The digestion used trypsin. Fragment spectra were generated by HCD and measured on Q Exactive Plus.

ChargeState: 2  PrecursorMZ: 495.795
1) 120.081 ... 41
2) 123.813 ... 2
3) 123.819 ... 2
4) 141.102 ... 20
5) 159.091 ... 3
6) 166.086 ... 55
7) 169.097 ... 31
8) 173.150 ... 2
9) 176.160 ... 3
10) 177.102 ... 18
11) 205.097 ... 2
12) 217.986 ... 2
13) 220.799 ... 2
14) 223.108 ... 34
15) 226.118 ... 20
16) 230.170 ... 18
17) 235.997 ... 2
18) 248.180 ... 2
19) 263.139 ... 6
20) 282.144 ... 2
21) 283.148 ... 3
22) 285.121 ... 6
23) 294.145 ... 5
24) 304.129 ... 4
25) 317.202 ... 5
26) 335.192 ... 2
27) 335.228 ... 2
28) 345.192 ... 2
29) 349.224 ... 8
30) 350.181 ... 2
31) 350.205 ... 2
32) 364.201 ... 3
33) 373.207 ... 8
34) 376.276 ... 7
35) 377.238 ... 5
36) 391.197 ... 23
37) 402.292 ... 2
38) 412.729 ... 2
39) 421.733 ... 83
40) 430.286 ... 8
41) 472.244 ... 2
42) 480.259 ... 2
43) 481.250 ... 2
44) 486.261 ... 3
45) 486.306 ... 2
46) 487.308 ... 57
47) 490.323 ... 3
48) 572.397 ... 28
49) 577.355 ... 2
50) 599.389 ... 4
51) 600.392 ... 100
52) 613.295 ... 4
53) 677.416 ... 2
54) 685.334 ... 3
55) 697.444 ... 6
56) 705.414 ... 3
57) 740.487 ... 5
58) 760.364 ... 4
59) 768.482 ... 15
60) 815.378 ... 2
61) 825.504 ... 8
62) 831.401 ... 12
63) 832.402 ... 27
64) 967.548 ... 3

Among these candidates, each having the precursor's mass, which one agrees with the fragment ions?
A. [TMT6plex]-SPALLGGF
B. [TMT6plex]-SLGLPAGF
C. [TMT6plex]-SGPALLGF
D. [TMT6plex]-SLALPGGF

Option: B; peptide: [TMT6plex]-SLGLPAGF.

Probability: 99%
Ions assigned: [(600.392, "b4"), (487.308, "b3"), (166.086, "y1"), (120.081, "imm. F"), (223.108, "y2"), (169.097, "int. PA"), (572.397, "a4"), (391.197, "y4"), (141.102, "int. PA-CO"), (226.118, "int. PAG"), (230.170, "whole tag"), (768.482, "b6"), (430.286, "b2"), (825.504, "b7"), (697.444, "b5"), (317.202, "b1"), (740.487, "a6"), (294.145, "y3"), (205.097, "y2-H2O"), (402.292, "a2")]